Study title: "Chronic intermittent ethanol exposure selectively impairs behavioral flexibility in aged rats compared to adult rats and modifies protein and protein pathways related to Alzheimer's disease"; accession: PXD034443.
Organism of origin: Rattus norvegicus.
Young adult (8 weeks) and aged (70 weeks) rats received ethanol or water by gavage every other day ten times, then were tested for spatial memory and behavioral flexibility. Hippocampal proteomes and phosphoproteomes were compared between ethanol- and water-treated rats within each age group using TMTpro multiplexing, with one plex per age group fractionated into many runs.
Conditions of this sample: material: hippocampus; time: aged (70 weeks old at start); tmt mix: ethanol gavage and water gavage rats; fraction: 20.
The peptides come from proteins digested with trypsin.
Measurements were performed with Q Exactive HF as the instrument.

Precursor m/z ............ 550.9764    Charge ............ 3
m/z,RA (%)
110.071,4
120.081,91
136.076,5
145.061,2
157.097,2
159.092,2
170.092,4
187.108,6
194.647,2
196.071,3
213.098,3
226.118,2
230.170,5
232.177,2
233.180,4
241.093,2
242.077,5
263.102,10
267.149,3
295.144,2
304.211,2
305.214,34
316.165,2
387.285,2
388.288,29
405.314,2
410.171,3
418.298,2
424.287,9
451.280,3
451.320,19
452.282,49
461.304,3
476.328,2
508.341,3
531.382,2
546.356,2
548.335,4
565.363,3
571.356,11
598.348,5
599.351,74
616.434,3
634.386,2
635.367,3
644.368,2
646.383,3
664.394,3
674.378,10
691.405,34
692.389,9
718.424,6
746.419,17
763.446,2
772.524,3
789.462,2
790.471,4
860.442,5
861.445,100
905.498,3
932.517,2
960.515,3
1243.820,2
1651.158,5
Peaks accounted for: 120.081: F immonium | 157.097: internal VG | 226.118: internal VGS(-h2o) | 241.093: internal GS(-h2o)N | 263.102: internal FD | 267.149: internal FF-CO | 295.144: internal FF | 305.214: intact tag | 410.171: internal FFD | 424.287: a1 | 451.320: y1 | 452.282: b1 | 548.335: y2-NH3 | 565.363: y2 | 571.356: a2 | 599.351: b2 | 634.386: y3 | 674.378: y4-NH3 | 691.405: y4 | 718.424: a3 | 746.419: b3 | 790.471: y5 | 861.445: b4 | 905.498: y6 | 932.517: a5 | 960.515: b5
Sequences that fit:
1. (tmtpro)-FFFDVGS(-h2o)NK(tmtpro), 85%
Modifications: a TMTpro tag on the N-terminus, dehydration on S7 and a TMTpro tag on K9 | Molecular formula: C67[13C]14H117N13[15N]4O19 | Calculated mass: 1649.9063 Da | Backbone bonds with an ion: 8 of 8 | Neutral mass: 1649.907 Da